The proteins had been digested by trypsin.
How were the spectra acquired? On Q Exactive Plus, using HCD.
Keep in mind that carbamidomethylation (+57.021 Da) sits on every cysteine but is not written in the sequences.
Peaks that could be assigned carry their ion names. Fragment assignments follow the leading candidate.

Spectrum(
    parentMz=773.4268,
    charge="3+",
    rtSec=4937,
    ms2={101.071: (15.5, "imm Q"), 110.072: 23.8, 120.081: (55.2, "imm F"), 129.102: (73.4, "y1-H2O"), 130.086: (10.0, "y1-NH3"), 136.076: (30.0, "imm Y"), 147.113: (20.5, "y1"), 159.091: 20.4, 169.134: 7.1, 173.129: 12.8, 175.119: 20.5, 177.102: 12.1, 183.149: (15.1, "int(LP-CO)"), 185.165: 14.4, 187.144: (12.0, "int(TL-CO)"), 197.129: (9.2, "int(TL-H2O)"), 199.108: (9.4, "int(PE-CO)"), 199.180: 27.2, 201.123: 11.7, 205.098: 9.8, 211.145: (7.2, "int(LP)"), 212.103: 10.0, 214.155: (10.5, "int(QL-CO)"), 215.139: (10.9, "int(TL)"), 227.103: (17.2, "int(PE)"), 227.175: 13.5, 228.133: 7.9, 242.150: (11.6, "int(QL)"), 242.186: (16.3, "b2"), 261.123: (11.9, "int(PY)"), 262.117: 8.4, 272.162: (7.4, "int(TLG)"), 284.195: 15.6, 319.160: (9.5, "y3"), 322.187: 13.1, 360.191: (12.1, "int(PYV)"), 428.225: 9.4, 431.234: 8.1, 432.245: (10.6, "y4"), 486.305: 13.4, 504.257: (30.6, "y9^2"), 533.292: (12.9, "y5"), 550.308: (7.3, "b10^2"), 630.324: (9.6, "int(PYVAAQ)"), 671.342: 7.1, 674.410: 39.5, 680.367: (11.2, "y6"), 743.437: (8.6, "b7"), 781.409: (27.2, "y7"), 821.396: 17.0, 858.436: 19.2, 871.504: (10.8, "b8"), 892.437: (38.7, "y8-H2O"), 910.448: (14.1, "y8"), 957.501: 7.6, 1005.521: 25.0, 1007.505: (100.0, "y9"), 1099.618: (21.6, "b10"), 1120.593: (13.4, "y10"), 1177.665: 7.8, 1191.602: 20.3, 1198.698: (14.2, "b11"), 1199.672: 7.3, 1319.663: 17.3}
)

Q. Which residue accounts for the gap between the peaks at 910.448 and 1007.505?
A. The distance between the peaks is 97.057, which fits the residue mass of proline (P), 97.053.

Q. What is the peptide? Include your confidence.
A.
  LKPYVAAQLDVLPETFTLGDK [near certain, 99%]

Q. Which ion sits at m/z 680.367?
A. m/z 680.367: y6, the last 6 residues (FTLGDK), charge 1+.

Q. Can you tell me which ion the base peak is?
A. The peak at m/z 1007.505 is the ion y9, which here means the last 9 residues (PETFTLGDK), charge 1+.

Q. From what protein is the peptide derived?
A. Receptor-type tyrosine-protein phosphatase F (PTPRF, P10586), residues 1183 to 1203.

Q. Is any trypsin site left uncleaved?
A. The peptide contains none.